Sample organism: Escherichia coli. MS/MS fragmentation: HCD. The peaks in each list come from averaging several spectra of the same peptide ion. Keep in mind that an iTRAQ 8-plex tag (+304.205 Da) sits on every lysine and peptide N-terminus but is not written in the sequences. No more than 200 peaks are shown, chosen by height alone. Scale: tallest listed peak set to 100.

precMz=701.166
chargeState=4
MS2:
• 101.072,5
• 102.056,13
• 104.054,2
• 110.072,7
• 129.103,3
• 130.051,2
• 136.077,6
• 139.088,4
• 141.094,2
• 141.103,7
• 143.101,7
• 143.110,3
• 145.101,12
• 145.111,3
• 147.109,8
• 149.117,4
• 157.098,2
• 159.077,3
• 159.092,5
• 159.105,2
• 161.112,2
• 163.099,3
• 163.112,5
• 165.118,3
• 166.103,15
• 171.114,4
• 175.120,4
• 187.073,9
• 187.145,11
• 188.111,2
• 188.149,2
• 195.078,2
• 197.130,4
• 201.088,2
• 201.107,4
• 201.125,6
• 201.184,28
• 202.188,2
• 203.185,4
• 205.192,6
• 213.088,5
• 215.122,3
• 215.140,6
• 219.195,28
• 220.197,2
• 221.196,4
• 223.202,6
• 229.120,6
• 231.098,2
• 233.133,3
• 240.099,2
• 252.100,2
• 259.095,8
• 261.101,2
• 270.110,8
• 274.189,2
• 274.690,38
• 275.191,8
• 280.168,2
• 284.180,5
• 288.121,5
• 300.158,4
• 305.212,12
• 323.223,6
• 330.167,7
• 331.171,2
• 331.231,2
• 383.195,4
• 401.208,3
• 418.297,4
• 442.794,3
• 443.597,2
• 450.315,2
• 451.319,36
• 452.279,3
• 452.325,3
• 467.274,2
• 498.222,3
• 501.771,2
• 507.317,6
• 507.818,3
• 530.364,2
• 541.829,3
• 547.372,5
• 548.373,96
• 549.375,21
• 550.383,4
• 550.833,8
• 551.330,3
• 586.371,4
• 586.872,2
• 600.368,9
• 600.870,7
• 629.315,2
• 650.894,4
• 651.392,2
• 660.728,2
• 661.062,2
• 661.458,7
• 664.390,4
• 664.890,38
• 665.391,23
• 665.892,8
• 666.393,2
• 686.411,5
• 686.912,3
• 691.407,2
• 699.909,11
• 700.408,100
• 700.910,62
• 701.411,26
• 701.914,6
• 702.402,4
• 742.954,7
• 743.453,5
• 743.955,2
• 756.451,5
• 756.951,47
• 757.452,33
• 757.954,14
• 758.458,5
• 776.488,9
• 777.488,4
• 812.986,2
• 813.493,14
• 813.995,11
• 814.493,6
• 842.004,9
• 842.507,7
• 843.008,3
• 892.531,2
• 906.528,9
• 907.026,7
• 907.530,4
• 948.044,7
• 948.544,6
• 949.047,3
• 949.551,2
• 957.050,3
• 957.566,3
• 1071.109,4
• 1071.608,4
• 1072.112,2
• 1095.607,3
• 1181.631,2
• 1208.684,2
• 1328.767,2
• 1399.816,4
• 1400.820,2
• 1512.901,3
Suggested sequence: FKESVEAILGETLDLPK
Confidence: very high
Calculated monoisotopic mass: 2800.6354 Da | Explained intensity: 56% | Bonds covered: 16 of 16 | Taxon: Escherichia coli | Order taken from the database: none
Assignments: imm(E) (102.056), internal-GE-28 (159.077), internal-LG (171.114), internal-GE (187.073), internal-TL-28 (187.145), internal-TL-28 isotope (188.149), internal-TL-18 (197.130), internal-EA (201.088), internal-VE-28 (201.125), internal-ET-18 (213.088), internal-TL (215.140), internal-VE (229.120), internal-ET (231.098), internal-GET-18 (270.110), y2^2+ (274.690), y2^2+ isotope (275.191), internal-GET (288.121), internal-VEA (300.158), whole tag (305.212), internal-TLD (330.167), internal-TLD isotope (331.171), y3^2+ (331.231), internal-LGET (401.208), b2^2+ (442.794), y1 (451.319), b1 (452.279), y1 isotope (452.325), b3^2+ (507.317), b3^2+ isotope (507.818), y2-18 (530.364), b4-18^2+ (541.829), y2 (548.373), y2 isotope (549.375), y2 2nd isotope (550.383), b4^2+ (550.833), b4^2+ isotope (551.330), b5^2+ (600.368), b5^2+ isotope (600.870), y3 (661.458), b6^2+ (664.890), b6^2+ isotope (665.391), b6^2+ 2nd isotope (665.892), b6^2+ 3rd isotope (666.393), b7-18^2+ (691.407), b8^2+ (756.951), b8^2+ isotope (757.452), b8^2+ 2nd isotope (757.954), b8^2+ 3rd isotope (758.458), y4 (776.488), y4 isotope (777.488), b9^2+ (813.493), b9^2+ isotope (813.995), b9^2+ 2nd isotope (814.493), b10^2+ (842.004), b10^2+ isotope (842.507), b10^2+ 2nd isotope (843.008), b11^2+ (906.528), b11^2+ isotope (907.026), b11^2+ 2nd isotope (907.530), b12-18^2+ (948.044), b12-18^2+ isotope (948.544), b12-18^2+ 2nd isotope (949.047), b12-18^2+ 3rd isotope (949.551), b12^2+ (957.050), b12^2+ isotope (957.566), b14^2+ (1071.109), b14^2+ isotope (1071.608), b14^2+ 2nd isotope (1072.112), b6 (1328.767), b7 (1399.816), b7 isotope (1400.820), b8 (1512.901)